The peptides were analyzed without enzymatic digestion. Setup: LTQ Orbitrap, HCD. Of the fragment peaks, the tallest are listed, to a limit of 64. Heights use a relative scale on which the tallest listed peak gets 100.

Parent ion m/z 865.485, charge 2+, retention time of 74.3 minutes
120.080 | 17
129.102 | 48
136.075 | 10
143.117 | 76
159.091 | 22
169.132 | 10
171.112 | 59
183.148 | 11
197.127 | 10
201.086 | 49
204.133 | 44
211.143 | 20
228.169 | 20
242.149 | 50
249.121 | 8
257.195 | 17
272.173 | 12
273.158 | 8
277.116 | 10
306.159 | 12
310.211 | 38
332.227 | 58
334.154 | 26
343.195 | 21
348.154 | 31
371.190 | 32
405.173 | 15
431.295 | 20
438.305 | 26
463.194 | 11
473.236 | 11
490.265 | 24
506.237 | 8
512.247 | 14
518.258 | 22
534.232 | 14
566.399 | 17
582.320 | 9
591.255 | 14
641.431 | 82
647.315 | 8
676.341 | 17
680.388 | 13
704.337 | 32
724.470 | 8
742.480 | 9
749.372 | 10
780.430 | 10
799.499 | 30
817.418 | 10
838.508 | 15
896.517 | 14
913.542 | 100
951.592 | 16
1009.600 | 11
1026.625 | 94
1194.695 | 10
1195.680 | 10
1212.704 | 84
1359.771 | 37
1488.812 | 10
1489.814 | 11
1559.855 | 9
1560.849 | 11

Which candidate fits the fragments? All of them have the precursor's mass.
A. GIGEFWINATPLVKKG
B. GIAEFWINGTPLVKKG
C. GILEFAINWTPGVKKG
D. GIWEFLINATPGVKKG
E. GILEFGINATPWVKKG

The answer is B.

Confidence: high, 99%
Matched peaks: 120.08 is imm(F) | 143.12 is a2 | 159.09 is imm(W) | 171.11 is b2 | 183.15 is PL-CO internal | 201.09 is AE internal | 204.13 is y2 | 211.14 is PL internal | 228.17 is VK internal | 242.15 is b3 | 249.12 is EF-CO internal | 257.20 is KK internal | 277.12 is EF internal | 306.16 is FW-CO internal | 310.21 is PLV internal | 332.23 is y3 | 334.15 is FW internal | 343.20 is a4 | 348.15 is AEF internal | 371.19 is b4 | 431.30 is y4 | 438.31 is PLVK internal | 463.19 is EFW internal | 490.27 is a5 | 518.26 is b5 | 534.23 is AEFW internal | 566.40 is PLVKK internal | 641.43 is y6 | 676.34 is a6 | 680.39 is y12²⁺ | 704.34 is b6 | 724.47 is y7-H2O | 742.48 is y7 | 780.43 is y14²⁺ | 799.50 is y8 | 817.42 is b7 | 896.52 is y9-NH3 | 913.54 is y9 | 1009.60 is y10-NH3 | 1026.63 is y10 | 1194.70 is y11-H2O | 1195.68 is y11-NH3 | 1212.70 is y11 | 1359.77 is y12 | 1488.81 is y13 | 1489.81 is y13 iso1 | 1559.86 is y14 | 1560.85 is y14 iso1